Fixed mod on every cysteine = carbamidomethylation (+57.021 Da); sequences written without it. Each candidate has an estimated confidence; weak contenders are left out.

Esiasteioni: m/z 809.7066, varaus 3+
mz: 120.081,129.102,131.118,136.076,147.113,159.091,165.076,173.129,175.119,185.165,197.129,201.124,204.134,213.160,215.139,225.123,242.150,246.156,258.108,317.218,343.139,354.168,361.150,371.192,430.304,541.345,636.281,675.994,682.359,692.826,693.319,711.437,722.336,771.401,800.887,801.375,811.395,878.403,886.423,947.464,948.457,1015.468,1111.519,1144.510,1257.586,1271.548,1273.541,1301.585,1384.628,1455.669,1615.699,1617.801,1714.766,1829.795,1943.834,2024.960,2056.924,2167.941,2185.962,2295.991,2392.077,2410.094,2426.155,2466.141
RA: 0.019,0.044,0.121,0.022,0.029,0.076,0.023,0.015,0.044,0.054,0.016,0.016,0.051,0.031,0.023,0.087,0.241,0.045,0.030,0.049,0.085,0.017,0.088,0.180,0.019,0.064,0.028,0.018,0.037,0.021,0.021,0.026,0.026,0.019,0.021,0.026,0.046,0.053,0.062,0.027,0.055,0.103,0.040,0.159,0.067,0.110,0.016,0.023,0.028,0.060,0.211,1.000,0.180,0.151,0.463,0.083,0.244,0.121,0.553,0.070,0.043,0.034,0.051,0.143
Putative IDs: {"LQEINDVCAICYHEFTTSAR": "99%"}
PTMs: only the fixed ones
Theoretical neutral mass: 2426.0995 Da
Error: -0.6 ppm
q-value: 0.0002
Protein match: E3 ubiquitin-protein ligase RNF139 (RNF139, Q8WU17)
Protein's organism: Homo sapiens
Residues the ladder does not order: L1-Q2, E14-S18
Peaks accounted for: [(2185.962, "y18"), (1943.834, "y16"), (2056.924, "y17"), (242.150, "b2"), (1615.699, "y13"), (1714.766, "y14"), (371.192, "b3"), (1829.795, "y15"), (2167.941, "y18-H2O"), (1271.548, "y10"), (225.123, "b2-NH3"), (1455.669, "y12"), (948.457, "y8"), (811.395, "y7"), (246.156, "y2"), (175.119, "y1"), (1111.519, "y9"), (258.108, "int QE"), (1384.628, "y11"), (636.281, "y10++"), (136.076, "immonium Y"), (692.826, "y11++"), (120.081, "immonium F"), (354.168, "b3-NH3")]

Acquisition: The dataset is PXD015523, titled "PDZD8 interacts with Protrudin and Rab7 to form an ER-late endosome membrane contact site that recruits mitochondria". The biological source of the sample is Homo sapiens. The sample: strain: HCT116; material: cells; treatment: DSP crosslinking; extract: immunoprecipitation, on-bead tryptic digest. The protease here was trypsin. Acquired on Q Exactive Plus. Where isotope peaks gave a fragment's charge, it was converted to its singly charged m/z.